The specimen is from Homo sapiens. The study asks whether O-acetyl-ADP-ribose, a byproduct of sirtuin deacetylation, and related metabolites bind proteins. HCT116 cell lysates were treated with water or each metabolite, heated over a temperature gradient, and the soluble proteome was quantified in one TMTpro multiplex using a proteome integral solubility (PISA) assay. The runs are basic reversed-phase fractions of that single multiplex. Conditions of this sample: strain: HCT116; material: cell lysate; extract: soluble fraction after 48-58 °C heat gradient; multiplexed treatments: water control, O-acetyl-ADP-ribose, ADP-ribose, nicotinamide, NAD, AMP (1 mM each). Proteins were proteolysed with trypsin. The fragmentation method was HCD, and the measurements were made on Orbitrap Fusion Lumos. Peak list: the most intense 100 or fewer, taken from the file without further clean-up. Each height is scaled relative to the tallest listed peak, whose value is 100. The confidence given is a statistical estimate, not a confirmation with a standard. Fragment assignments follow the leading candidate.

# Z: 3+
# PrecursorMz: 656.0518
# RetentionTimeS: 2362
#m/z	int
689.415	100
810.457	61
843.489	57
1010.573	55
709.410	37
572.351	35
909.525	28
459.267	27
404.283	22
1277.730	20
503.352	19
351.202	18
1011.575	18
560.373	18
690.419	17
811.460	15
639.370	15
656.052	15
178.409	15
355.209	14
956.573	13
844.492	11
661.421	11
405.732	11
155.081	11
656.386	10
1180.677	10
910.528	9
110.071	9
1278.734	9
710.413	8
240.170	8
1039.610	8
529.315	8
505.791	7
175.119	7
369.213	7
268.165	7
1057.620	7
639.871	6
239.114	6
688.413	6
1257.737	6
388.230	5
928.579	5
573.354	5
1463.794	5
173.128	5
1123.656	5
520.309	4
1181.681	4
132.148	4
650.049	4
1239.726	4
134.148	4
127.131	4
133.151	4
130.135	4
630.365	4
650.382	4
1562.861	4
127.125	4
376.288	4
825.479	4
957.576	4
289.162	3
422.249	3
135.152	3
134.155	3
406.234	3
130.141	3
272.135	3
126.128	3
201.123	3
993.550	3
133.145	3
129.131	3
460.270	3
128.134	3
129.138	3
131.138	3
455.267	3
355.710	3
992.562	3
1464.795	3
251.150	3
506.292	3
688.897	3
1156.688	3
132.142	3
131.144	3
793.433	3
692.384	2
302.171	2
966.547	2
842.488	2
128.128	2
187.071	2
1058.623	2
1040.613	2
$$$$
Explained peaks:
mz,ion
110.07,imm(H)
126.13,reporter ion
127.13,reporter ion
127.13,reporter ion
128.13,reporter ion
128.13,reporter ion
129.13,reporter ion
129.14,reporter ion
130.14,reporter ion
130.14,reporter ion
131.14,reporter ion
131.14,reporter ion
132.14,reporter ion
132.15,reporter ion
133.15,reporter ion
133.15,reporter ion
134.15,reporter ion
134.16,reporter ion
135.15,reporter ion
155.08,internal PG
173.13,internal TV-28
175.12,y1
187.07,internal GE
201.12,internal TV
239.11,internal TH
251.15,internal HL
268.17,internal PGI
272.14,y2-17
289.16,y2
302.17,internal TVT
355.21,y6(2+)
355.71,y6(2+)+i
369.21,internal PGIT
376.29,a1
388.23,y3
404.28,b1
405.73,y7(2+)
406.23,y7(2+)+i
455.27,y8(2+)
459.27,y4
460.27,y4+i
503.35,b2
505.79,y9(2+)
506.29,y9(2+)+i
560.37,b3
572.35,y5
573.35,y5+i
630.37,y12-18(2+)
639.37,y12(2+)
639.87,y12(2+)+i
650.05,parent-18(3+)
650.38,parent-18(3+)+i
656.05,parent(3+)
656.39,parent(3+)+i
661.42,a4
688.90,b11-18(2+)
689.42,b4
690.42,b4+i
692.38,y6-17
709.41,y6
710.41,y6+i
793.43,y7-17
810.46,y7
811.46,y7+i
825.48,b6-18
843.49,b6
844.49,b6+i
909.53,y8
910.53,y8+i
928.58,a7
956.57,b7
957.58,b7+i
992.56,y9-18
993.55,y9-17
1010.57,y9
1011.58,y9+i
1039.61,b8-18
1040.61,b8-18+i
1057.62,b8
1058.62,b8+i
1123.66,y10
1156.69,b9
1180.68,y11
1181.68,y11+i
1239.73,b10-18
1257.74,b10
1277.73,y12
1278.73,y12+i
1463.79,y14
1464.80,y14+i
1562.86,y15
Hits:
1) [TMTpro]-VVGEPGITVTHLAVNR (firm)
Bond coverage: 15 of 15
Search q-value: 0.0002
Source protein: Transketolase (TKT, P29401)
Position in protein: 576-591
Protein's organism: Homo sapiens
Specificity: one end was not made by the enzyme